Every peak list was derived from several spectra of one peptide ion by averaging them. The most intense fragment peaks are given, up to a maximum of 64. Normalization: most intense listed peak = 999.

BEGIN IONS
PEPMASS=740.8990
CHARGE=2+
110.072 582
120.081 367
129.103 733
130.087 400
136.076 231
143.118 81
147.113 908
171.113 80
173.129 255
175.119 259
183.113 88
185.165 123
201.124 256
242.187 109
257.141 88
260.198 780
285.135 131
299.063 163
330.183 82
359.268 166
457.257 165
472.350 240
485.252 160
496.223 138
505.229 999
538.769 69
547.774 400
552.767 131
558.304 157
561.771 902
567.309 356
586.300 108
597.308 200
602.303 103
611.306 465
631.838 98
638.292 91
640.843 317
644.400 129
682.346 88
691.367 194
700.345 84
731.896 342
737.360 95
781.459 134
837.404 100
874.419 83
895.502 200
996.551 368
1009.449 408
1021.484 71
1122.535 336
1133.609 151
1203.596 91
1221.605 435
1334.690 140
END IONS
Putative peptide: VTFHTNHGDIVIK [99%]
Mods: none | Calculated mass: 1479.7834 Da | Share of listed intensity explained: 86% | Source protein: Peptidyl-prolyl cis-trans isomerase B (ppiB, P23869) | Order taken from the database: G8-D9
Fragment assignments:
- 505.229: b9²⁺
- 147.113: y1
- 561.771: b10²⁺
- 260.198: y2
- 129.103: y1-H2O
- 110.072: H immonium
- 611.306: b11²⁺
- 1221.605: b11
- 1009.449: b9
- 130.087: y1-NH3
- 996.551: y9
- 120.081: F immonium
- 567.309: y10²⁺
- 731.896: prec-H2O²⁺
- 1122.535: b10
- 640.843: y11²⁺
- 201.124: b2
- 173.129: a2
- 472.350: y4
- 895.502: y8
- 691.367: y12²⁺
- 359.268: y3
- 457.257: a4
- 485.252: b4
- 558.304: y10-H2O²⁺
- 1133.609: y10
- 1334.690: b12
- 496.223: b9-H2O²⁺
- 781.459: y7
- 285.135: FH internal
- 552.767: b10-H2O²⁺
- 644.400: y6
- 242.187: y2-H2O
- 586.300: b5
- 602.303: b11-H2O²⁺
- 837.404: b7
- 631.838: y11-H2O²⁺
- 1203.596: b11-H2O
- 257.141: FH-CO internal
- 183.113: b2-H2O
- 700.345: b6
- 330.183: b3-H2O

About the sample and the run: Sample source (organism): Escherichia coli. The method of fragmentation was HCD.